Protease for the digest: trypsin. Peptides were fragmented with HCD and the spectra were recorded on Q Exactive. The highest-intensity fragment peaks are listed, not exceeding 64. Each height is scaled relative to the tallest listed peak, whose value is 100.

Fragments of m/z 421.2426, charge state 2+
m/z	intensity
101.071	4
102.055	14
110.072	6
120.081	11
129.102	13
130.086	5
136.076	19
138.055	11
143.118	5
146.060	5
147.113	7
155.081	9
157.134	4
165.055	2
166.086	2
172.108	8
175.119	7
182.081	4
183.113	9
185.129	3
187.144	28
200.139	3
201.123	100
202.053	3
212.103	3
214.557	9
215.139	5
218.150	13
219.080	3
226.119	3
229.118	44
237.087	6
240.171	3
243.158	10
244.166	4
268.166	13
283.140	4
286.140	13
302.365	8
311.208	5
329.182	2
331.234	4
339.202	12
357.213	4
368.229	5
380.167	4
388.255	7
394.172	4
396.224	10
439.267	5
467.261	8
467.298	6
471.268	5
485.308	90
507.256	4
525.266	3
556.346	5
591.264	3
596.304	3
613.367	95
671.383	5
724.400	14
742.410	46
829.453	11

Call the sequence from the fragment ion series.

Precursor m/z 421.2426 at 2+ works out to 840.471 Da neutral mass.

y ions, from the C-terminus, starting at water plus a proton (19.018):
y1 147.113: +128.095 = K
y2 218.150: +71.037 = A
y3 331.234: +113.084 = L/I
y4 388.255: +57.021 = G
y5 485.308: +97.053 = P
y6 556.346: +71.038 = A
y7 613.367: +57.021 = G
y8 742.410: +129.043 = E
Whole peptide (MH+) minus the last y ion: 99.07 = V

The b series goes from the N-terminus, and its starting value is a proton (1.007):
b2 229.118: +228.111 = a gap that could be D + L/I, or E + V, or M + P
b3 286.140: +57.022 = G

Record: peptide VEGAPGLAK, matched; mass 840.471 Da, calculated. Note that the steps do not separate L from I.

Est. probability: 99%
Peaks accounted for: 102.06 immonium E | 129.10 y1-H2O | 130.09 y1-NH3 | 147.11 y1 | 155.08 internal-PG | 157.13 internal-LA-CO | 185.13 internal-LA | 200.14 y2-H2O | 201.12 a2 | 218.15 y2 | 226.12 internal-GAP | 229.12 b2 | 243.16 y5++ | 268.17 internal-PGL | 283.14 internal-GAPG | 286.14 b3 | 331.23 y3 | 339.20 internal-APGL | 388.26 y4 | 485.31 y5 | 556.35 y6 | 613.37 y7 | 724.40 y8-H2O | 742.41 y8